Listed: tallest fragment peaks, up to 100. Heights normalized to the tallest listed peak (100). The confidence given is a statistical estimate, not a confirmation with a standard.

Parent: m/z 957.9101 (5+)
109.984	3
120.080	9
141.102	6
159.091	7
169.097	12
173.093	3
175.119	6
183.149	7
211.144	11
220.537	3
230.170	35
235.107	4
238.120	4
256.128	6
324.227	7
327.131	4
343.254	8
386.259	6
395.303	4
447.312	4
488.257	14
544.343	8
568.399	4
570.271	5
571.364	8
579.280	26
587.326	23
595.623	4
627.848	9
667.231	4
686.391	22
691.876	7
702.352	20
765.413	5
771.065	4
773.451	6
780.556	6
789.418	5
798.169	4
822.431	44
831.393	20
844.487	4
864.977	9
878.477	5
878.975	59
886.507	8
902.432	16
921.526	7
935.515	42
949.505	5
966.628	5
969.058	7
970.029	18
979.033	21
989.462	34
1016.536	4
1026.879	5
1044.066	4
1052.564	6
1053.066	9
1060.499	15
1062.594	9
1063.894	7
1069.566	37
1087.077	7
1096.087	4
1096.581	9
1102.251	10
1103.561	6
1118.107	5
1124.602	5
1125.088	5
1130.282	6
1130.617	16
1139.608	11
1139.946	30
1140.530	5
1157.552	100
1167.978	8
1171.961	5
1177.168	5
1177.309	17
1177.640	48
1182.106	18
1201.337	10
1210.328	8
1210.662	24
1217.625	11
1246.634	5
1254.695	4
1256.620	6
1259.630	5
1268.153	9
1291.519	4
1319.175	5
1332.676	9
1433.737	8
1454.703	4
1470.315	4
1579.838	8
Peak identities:
y1 +R: 175.119
y4 +NQA: 488.257
y5 +V: 587.326
y6 +D: 702.352
y7 +E: 831.393
y8 +A: 902.432
y9 +S: 989.462
y10 +A: 1060.499
y11 +P: 1157.552
y11^2: 579.280
y12 +V: 1256.620
y15 +PLL: 1579.838
y16^2 +K[+229.1629]: 969.058
b1 +[+229.1629]-I: 343.254
b3 +LD: 571.364
b4 +D: 686.391
b6 +LS: 886.507
b9 +PRD: 1254.695
b9^2: 627.848
b10^2 +Q: 691.876
b11^2 +F: 765.413
b12^2 +N: 822.431
b13^2 +L: 878.975
b14^2 +I: 935.515
b15^2 +S: 979.033
b16^2 +F: 1052.564
b17^2 +S: 1096.087
b18^2 +G: 1124.602
b19^2 +D: 1182.106
b20^2 +A: 1217.625
b21^2 +T: 1268.153
b24^3 +QWK[+229.1629]: 1069.566
b26^3 +PL: 1139.608
b27^3 +L: 1177.309
b28^3 +V: 1210.328
y11-17: 1140.530
y11-18^2: 570.271
b15-18^2: 970.029
b17-18^2: 1087.077
b21-17^2: 1259.630
internal-PA-28: 141.102
internal-PA: 169.097
internal-AT: 173.093
internal-PL-28: 183.149
internal-PL: 211.144
internal-SF: 235.107
internal-PAS-18: 238.120
internal-PAS: 256.128
internal-PLL: 324.227
internal-WK[+229.1629]: 544.343
internal-K[+229.1629]PL: 568.399
internal-TQWK[+229.1629]: 773.451
imm. F: 120.080
imm. W: 159.091
whole tag: 230.170
b16^2 iso1: 1053.066
b17^2 iso1: 1096.581
b26^3 iso1: 1139.946
b27^3 iso1: 1177.640
b28^3 iso1: 1210.662
Matches:
1. [+229.1629]-ILDDLSPRDQFNLISFSGDATQWK[+229.1629]PLLVPASAEDVNQAR, 0.99
PTMs: a TMT 6/10/11-plex tag on the N-terminus and a TMT 6/10/11-plex tag on K24; Calculated mass: 4784.5179 Da; Mass error: -0.8 ppm; Explained intensity: 80%; Bonds covered: 30 of 38; From protein: Inter-alpha-trypsin inhibitor heavy chain 4 (ITIH4, A0ABI7XZM6); Organism: Felis catus

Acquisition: This one is from Felis catus. Recorded for this sample: material: kidney medulla. The digest was prepared with trypsin. Analysis was carried out on Orbitrap Fusion Lumos.